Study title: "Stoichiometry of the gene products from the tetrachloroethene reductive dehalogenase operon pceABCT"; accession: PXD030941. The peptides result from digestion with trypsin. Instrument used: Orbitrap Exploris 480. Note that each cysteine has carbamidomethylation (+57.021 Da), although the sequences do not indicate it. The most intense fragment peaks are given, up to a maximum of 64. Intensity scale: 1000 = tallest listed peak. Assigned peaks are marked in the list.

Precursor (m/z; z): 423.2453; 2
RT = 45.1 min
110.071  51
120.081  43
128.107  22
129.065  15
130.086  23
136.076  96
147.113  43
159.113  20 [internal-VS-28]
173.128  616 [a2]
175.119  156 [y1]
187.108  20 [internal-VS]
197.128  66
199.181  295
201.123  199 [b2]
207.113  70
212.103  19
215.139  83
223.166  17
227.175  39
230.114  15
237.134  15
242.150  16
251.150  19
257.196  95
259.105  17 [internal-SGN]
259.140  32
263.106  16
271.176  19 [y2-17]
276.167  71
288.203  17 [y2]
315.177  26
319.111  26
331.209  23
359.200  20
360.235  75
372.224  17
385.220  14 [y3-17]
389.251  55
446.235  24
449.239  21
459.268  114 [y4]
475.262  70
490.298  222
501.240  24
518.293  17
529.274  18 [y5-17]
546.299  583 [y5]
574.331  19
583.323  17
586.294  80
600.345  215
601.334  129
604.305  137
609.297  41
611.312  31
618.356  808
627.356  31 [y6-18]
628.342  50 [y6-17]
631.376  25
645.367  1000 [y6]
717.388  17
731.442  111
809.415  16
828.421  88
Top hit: SIVSGNLR [very strong, 99%]
Modified residues: none
Chemical formula: C35H64N12O12
Precursor mass error: -0.7 ppm
Bond coverage: 5 of 7
Cleavage: one end was not made by the enzyme